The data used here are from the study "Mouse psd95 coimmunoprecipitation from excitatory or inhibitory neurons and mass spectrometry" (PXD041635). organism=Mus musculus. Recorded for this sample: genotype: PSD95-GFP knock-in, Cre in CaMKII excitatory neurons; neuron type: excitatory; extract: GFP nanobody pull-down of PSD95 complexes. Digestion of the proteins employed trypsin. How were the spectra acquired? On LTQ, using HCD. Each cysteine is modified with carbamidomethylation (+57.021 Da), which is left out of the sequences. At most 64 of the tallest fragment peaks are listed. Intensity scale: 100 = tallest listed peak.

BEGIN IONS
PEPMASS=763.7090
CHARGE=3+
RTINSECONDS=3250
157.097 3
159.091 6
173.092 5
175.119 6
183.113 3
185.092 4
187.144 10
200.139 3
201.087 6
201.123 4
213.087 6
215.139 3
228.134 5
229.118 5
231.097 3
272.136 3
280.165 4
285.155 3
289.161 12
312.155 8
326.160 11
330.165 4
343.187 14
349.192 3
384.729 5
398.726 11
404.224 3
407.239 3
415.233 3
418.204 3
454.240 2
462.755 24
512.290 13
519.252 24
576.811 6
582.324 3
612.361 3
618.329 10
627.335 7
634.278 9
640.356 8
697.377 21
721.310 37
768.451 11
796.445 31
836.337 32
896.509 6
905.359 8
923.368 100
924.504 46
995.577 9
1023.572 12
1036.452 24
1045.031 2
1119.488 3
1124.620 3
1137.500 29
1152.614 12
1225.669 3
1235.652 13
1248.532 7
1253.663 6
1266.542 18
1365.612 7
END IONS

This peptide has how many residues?
Residues: 20.

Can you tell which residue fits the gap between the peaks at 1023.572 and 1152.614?
A residue mass of 129.043, that of glutamate (E), matches the observed gap of 129.042.

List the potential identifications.
WRPSIGVQVETISDSDTENR [secure]

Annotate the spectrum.
157.10 internal GV, 159.09 imm. W, 175.12 y1, 183.11 internal SI-H2O, 185.09 internal PS, 187.14 internal TI-CO, 200.14 internal VQ-CO, 201.12 internal SI, 213.09 internal ET-H2O, 215.14 internal TI, 228.13 internal VQ, 229.12 internal VE, 231.10 internal ET, 272.14 y2-NH3, 285.16 internal GVQ, 289.16 y2, 312.16 internal VET-H2O, 326.16 b2-NH3, 330.17 internal VET, 343.19 b2, 349.19 b6++, 398.73 b7++, 418.20 y3, 454.24 b8-NH3++, 462.76 b8++, 512.29 b9++, 519.25 y4, 576.81 b10++, 582.32 internal PSIGVQ, 612.36 a5, 618.33 b11-H2O++, 627.34 b11++, 634.28 y5, 640.36 b5, 697.38 b6, 721.31 y6, 768.45 a7, 796.45 b7, 836.34 y7, 896.51 a8, 905.36 y8-H2O, 923.37 y8, 924.50 b8, 995.58 a9, 1023.57 b9, 1036.45 y9, 1119.49 y10-H2O, 1124.62 a10, 1137.50 y10, 1152.61 b10, 1225.67 a11, 1235.65 b11-H2O, 1248.53 y11-H2O, 1253.66 b11, 1266.54 y11, 1365.61 y12

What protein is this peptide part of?
Disks large-associated protein 3 (Dlgap3, Q6PFD5), residues 629 to 648.

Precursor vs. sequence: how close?
The calculated value is m/z 763.7084, and the resulting error is +0.8 ppm.

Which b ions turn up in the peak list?
b2, b5, b6, b7, b8, b9, b10 and b11.

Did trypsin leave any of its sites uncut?
Missed sites: 0.